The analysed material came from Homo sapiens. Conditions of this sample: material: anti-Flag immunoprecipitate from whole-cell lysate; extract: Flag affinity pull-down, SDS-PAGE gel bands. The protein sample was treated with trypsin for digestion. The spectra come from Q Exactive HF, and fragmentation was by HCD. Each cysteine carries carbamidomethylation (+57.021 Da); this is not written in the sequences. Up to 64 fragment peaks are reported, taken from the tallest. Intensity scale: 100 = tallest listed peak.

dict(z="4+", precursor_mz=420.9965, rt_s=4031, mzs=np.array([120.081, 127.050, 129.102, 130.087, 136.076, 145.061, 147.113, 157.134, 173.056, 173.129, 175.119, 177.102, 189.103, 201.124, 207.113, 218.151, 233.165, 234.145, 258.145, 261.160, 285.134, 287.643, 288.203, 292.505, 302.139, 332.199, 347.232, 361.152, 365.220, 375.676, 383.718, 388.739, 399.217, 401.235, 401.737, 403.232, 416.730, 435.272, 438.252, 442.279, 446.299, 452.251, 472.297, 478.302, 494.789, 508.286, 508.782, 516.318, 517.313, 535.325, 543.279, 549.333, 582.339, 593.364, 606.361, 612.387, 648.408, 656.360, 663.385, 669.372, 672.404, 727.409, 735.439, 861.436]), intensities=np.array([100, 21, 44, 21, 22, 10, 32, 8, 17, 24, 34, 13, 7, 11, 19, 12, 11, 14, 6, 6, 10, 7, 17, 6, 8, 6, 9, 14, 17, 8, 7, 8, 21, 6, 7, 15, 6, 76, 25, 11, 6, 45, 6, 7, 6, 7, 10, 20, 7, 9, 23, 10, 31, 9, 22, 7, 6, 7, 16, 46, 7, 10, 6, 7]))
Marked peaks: imm(F) (120.081), y1-18 (129.102), y1-17 (130.087), y1 (147.113), y2-17 (201.124), y2 (218.151), internal SVA (258.145), internal ALF (332.199), y3 (365.220), internal ALFA (403.232), b7-17^2 (416.730), y4 (478.302), b9-18^2 (508.286), y5 (549.333), y6 (648.408), y7 (735.439)
Rank 1: KLSVHFHPSVALFAK
Certainty: 99%
Other contenders: none in contention
Elemental formula: C81H125N21O18 | Theoretical neutral mass: 1679.9511 Da | Mass error: +3.4 ppm | Intensity explained: 29% | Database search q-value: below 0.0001 | Organism: Homo sapiens | Order taken from the database: K1-P8